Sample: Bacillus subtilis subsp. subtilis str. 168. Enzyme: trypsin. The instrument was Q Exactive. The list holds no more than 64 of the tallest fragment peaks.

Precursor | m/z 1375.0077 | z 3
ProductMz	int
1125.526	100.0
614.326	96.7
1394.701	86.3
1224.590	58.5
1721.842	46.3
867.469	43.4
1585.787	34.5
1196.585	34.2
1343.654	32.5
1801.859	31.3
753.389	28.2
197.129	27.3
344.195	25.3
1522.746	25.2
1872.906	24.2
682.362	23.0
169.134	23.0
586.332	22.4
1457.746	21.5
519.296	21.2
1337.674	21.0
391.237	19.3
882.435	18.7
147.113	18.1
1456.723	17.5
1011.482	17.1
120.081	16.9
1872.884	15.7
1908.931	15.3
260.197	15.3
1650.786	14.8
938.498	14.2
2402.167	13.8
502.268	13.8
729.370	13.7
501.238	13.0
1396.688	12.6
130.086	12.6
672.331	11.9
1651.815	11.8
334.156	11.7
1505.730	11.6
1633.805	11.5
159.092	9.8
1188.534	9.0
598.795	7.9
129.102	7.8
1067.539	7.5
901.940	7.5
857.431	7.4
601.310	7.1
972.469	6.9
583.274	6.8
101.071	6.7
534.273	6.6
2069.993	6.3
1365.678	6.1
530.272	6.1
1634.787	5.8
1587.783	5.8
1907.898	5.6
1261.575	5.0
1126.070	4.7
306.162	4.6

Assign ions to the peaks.
147.113: y1 +K | 260.197: y2 +L | 391.237: y3 +M | 519.296: y4 +Q | 682.362: y5 +Y | 753.389: y6 +A | 882.435: y7 +E | 1011.482: y8 +E | 1125.526: y9 +N | 1224.590: y10 +V | 1337.674: y11 +L | 1394.701: y12 +G | 1522.746: y13 +Q | 1650.786: y14 +Q | 1721.842: y15 +A | 1907.898: y16 +W | 1126.070: y19^2 +PVF | 501.238: b4 | 614.326: b5 +L | 867.469: b8 +PGV | 938.498: b9 +A | 1067.539: b10 +E | 534.273: b10^2 | 1196.585: b11 +E | 598.795: b11^2 | 1343.654: b12 +F | 672.331: b12^2 | 1456.723: b13 +L | 1585.787: b14 +E | 1801.859: b16 +TD | 1872.906: b17 +A | 2402.167: b21 | 129.102: y1-H2O | 130.086: y1-NH3 | 502.268: y4-NH3 | 1505.730: y13-NH3 | 1633.805: y14-NH3 | 586.332: a5 | 169.134: internal PV-CO | 197.129: internal PV | 306.162: internal FW-CO | 334.156: internal FW | 344.195: internal PVF | 530.272: internal PVFW | 583.274: internal PGVAEE | 601.310: internal PVFWA | 729.370: internal PVFWAQ | 101.071: Q immonium | 120.081: F immonium | 159.092: W immonium

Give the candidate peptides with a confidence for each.
RSEQLPGVAEEFLETDAPVFWAQQGLVNEEAYQMLK
Confidence in the match: firm

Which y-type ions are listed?
y1, y2, y3, y4, y5, y6, y7, y8, y9, y10, y11, y12, y13, y14, y15, y16 and y19.